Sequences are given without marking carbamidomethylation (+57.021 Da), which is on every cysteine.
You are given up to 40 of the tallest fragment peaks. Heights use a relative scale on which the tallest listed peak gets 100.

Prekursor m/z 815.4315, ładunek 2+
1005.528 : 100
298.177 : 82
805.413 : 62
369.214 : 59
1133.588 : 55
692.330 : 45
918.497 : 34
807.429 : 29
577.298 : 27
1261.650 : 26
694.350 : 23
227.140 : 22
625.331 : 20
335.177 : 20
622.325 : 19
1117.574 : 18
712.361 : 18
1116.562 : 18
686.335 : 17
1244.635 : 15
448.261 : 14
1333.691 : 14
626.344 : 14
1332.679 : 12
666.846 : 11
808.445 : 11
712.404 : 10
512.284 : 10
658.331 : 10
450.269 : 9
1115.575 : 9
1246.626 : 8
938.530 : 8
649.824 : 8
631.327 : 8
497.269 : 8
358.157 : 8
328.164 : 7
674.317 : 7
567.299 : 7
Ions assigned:
  227.140 b2
  298.177 b3
  328.164 internal-AQQ
  335.177 y3
  369.214 b4
  448.261 y4
  497.269 b5
  567.299 y10²⁺
  577.298 y5
  622.325 y11-H2O²⁺
  625.331 b6
  631.327 y11²⁺
  658.331 y12-NH3²⁺
  666.846 y12²⁺
  674.317 y6-H2O
  692.330 y6
  694.350 b7-H2O
  712.361 b7
  805.413 y7
  807.429 b8-H2O
  918.497 y8
  938.530 b9
  1005.528 y9
  1115.575 y10-H2O
  1116.562 y10-NH3
  1117.574 y10-NH3 13C
  1133.588 y10
  1244.635 y11-NH3
  1261.650 y11
  1332.679 y12
  1333.691 y12 13C
Candidates: {"[+42.0106]-ALAAQQSLLDELMGK": "confident"}
Modified residues: acetylation on the N-terminus; Molecular formula: C70H120N18O24S; Mass error: +2.5 ppm; Explained intensity: 90%; Bond coverage: 11 of 14; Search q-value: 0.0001; Precursor neutral mass: 1628.848 Da; Order taken from the database: A1-L2, M13-K15

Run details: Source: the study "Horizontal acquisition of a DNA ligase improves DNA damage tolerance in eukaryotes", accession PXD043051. Taxon: Adineta vaga. Conditions of this sample: material: whole animal soluble protein extract. Proteins were digested with trypsin. Instrument | timsTOF Pro.